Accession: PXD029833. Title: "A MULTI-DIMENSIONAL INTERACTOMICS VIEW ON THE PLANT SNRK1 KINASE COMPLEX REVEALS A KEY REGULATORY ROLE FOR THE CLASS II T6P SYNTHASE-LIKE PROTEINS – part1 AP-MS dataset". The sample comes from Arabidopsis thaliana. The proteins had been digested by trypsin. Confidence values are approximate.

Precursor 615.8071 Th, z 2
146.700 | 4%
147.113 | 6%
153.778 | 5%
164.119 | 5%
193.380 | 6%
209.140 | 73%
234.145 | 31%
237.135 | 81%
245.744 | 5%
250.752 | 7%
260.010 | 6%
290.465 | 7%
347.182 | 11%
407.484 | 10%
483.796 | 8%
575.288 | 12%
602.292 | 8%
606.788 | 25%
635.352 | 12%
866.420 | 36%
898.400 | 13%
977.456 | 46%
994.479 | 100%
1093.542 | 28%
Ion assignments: 147.11 (y1), 234.15 (y2), 866.42 (y9), 994.48 (y10), 1093.54 (y11), 237.14 (b2), 898.40 (b9), 977.46 (y10-NH3), 347.18 (b3-H2O), 209.14 (a2)
Peptide: HVQSGTSSNVSK (secure)
Precursor error: -0.3 ppm
Cleavages seen: 6 of 11
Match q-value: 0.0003
Observed mass: 1229.600 Da
Order taken from the database: S4-N9